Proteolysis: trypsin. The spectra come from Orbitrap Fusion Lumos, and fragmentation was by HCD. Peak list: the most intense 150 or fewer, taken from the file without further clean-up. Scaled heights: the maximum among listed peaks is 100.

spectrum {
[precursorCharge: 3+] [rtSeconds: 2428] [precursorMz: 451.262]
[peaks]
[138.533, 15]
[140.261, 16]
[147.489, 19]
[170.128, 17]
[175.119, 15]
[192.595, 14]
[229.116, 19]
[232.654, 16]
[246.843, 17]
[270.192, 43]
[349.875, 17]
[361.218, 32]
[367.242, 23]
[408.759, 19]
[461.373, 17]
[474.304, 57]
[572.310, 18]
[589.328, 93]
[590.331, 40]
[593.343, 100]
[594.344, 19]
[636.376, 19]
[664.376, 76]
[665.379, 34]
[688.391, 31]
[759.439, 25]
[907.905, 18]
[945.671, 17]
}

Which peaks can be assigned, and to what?
y1 +R 175.12
y3 +VS 361.22
y4 +L 474.30
y5 +D 589.33
y6 +V 688.39
y7 +A 759.44
b2 +RL 270.19
b3 +P 367.24
b4^2 +P 232.65
b5 +E 593.34
b6 +A 664.38
y5-NH3 572.31
internal DL 229.12
y5 M+1 590.33
b5 M+1 594.34
b6 M+1 665.38

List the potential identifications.
RLPPEAVDLVSR
Estimated probability: 0.99

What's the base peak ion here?
The annotation at m/z 593.343 is b5, which stands for the first 5 residues (RLPPE), charge 1+.